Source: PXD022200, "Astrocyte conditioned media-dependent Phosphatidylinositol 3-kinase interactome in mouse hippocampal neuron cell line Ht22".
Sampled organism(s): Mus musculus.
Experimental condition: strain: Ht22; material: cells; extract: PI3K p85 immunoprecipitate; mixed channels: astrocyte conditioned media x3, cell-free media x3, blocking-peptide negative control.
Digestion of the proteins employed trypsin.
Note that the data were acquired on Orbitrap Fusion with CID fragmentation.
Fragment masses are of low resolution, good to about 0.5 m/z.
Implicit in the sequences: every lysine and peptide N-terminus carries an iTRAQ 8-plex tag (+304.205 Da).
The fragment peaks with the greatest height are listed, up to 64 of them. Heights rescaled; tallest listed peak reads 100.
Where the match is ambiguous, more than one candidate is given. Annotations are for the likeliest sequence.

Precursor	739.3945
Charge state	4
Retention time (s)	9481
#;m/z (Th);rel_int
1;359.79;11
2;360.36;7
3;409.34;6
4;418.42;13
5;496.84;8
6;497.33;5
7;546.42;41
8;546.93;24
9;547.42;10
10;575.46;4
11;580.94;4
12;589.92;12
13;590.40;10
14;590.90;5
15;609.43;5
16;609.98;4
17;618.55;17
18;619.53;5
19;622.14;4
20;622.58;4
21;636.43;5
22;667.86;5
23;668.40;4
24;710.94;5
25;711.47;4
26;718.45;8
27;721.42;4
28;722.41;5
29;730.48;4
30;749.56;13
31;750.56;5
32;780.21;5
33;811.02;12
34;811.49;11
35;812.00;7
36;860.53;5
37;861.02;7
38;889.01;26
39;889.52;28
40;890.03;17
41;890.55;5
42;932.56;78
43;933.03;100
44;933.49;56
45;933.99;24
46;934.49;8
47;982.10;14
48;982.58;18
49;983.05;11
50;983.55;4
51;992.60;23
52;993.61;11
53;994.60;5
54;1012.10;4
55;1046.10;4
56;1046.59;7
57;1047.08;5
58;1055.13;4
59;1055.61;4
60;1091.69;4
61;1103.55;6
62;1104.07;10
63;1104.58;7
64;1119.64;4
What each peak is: 409.34: y3, 718.45: y6, 359.79: y6++, 933.49: y8, 710.94: y12++, 811.02: y14++, 860.53: y15++, 932.56: y17++, 982.10: y18++, 1103.55: y20++, 418.42: b1, 618.55: b3, 749.56: b4, 992.60: b6, 1091.69: b7, 546.42: b7++, 589.92: b8++, 1055.13: b17++, 889.01: y16++ or b14-H2O++, 619.53: b3 13C, 750.56: b4 13C, 993.61: b6 13C
Candidate sequences:
  LSLMDQVSGVEAFLQVSQPPDPHR (confidence 99%)
Modified residues: only the fixed ones | Formula: C123[13C]7H208N35[15N]O40S | Calculated monoisotopic mass: 2953.5274 Da | Matched intensity: 47% | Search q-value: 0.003 | From protein: Insulin receptor substrate 2 (Irs2, P81122) | Residues: 1097-1120 | Species: Mus musculus